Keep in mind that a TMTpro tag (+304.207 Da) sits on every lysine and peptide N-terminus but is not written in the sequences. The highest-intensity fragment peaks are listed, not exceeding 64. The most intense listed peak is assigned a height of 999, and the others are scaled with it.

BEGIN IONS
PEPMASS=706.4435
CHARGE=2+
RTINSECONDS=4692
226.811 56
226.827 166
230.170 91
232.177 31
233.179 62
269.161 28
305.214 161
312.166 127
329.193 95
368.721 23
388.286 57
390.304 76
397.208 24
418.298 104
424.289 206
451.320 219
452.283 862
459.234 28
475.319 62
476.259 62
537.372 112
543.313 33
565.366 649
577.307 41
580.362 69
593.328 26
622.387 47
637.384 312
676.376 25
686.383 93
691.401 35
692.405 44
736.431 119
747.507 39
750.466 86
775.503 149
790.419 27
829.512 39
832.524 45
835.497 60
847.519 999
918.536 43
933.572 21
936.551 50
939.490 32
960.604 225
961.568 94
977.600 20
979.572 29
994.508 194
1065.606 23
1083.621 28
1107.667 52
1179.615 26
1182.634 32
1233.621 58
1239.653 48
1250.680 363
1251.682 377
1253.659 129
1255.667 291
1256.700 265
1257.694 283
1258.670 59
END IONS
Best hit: FLPLGEK
How sure: 99%
Formula: C55[13C]14H112N10[15N]4O16; Theoretical neutral mass: 1410.8732 Da; Error: -0.5 ppm; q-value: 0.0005; Organism: Bdellovibrio bacteriovorus; Neutral mass: 1410.872 Da
Fragment assignments:
tag ion: 305.214
internal PLGE: 397.208
a1+: 424.289
y1+: 451.320
b1+: 452.283
a2+: 537.372
b2+: 565.366
y2+: 580.362
y3+: 637.384
a4+: 747.507
y4+: 750.466
b4+: 775.503
y5-H2O+: 829.512
b5+: 832.524
y5+: 847.519
a6+: 933.572
y6+: 960.604
b6+: 961.568
Probably co-isolated: IGFNVTFPGR (2+), giving y3+ 329.193, b2+ 475.319, y4+ 476.259, y5+ 577.307, b3+ 622.387, y6+ 676.376, b4+ 736.431, y7+ 790.419, b5+ 835.497, b6+ 936.551, y9+ 994.508, b7+ 1083.621

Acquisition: The sample was obtained from Bdellovibrio bacteriovorus HD100. The study measures the proteome of the predatory bacterium Bdellovibrio bacteriovorus HD100 across its whole predatory life cycle on Escherichia coli K-12 MG1655 prey, sampling from 15 min to 7 h after mixing, plus attack-phase predator and prey-only controls. Each biological replicate (five in total) was TMTpro 18-plex labelled with a pooled reference, then fractionated at high pH before LC-MS/MS. Conditions of this sample: strain: HD100 and K-12 MG1655; material: cell pellet; genotype: wild type; medium: Ca/HEPES buffer. Digestion enzyme: trypsin. Data acquired on Orbitrap Fusion Lumos.